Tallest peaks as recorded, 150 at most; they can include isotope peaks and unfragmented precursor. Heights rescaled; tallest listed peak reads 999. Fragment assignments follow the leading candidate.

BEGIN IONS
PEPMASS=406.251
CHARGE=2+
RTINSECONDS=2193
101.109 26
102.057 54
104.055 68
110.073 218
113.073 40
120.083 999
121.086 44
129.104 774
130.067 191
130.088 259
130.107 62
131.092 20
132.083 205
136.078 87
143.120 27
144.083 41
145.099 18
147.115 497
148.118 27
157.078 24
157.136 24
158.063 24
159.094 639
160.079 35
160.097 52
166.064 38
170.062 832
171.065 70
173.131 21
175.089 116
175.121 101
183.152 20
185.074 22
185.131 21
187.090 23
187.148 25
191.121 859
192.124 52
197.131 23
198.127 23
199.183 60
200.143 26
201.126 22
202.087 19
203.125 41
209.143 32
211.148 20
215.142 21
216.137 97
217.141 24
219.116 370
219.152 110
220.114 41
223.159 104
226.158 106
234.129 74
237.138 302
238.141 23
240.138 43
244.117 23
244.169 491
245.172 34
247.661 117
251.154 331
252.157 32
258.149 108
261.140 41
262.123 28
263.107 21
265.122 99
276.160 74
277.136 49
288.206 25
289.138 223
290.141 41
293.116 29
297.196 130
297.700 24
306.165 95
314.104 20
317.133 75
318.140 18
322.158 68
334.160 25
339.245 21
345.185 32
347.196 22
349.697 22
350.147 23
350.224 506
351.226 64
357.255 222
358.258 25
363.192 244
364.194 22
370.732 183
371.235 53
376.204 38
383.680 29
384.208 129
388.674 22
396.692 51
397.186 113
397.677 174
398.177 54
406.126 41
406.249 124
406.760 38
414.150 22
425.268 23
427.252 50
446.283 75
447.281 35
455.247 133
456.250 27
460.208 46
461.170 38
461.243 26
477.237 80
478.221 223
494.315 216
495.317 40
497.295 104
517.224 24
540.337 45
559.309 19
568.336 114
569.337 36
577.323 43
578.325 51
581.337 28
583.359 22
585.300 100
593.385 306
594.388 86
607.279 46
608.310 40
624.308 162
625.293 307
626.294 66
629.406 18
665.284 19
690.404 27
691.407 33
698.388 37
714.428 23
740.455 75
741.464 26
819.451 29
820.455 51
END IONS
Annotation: 101.109: immonium K, 110.073: immonium H, 120.083: immonium F, 121.086: immonium F 13C, 129.104: y1-18, 130.088: y1-17, 130.107: y1-18 13C, 131.092: y1-17 13C, 147.115: y1, 148.118: y1 13C, 191.121: a2, 192.124: a2 13C, 219.116: b2, 226.158: y2-18, 244.169: y2, 245.172: y2 13C, 247.661: y4^2, 297.196: y5^2, 297.700: y5^2 13C, 339.245: y3-18, 350.224: int. VHL, 351.226: int. VHL 13C, 357.255: y3, 358.258: y3 13C, 370.732: y6^2, 371.235: y6^2 13C, 384.208: int. FVH, 406.249: prec^2, 427.252: a4, 447.281: int. VHLP, 455.247: b4, 456.250: b4 13C, 494.315: y4, 495.317: y4 13C, 497.295: int. FVHL, 540.337: a5, 568.336: b5, 569.337: b5 13C, 593.385: y5, 594.388: y5 13C, 740.455: y6, 741.464: y6 13C
Best candidate: AFVHLPK (confidence 0.99)
Chemical formula: C40H62N10O8; Theoretical neutral mass: 810.4752 Da; Share of listed intensity explained: 49%; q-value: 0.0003; Neutral mass: 810.487 Da; Order taken from the database: none

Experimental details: Experimental condition: material: bacterial cells; medium: meat simulation medium; time: exponential growth phase. Digestion enzyme: trypsin. Spectra from Q Exactive HF-X, fragmentation method HCD.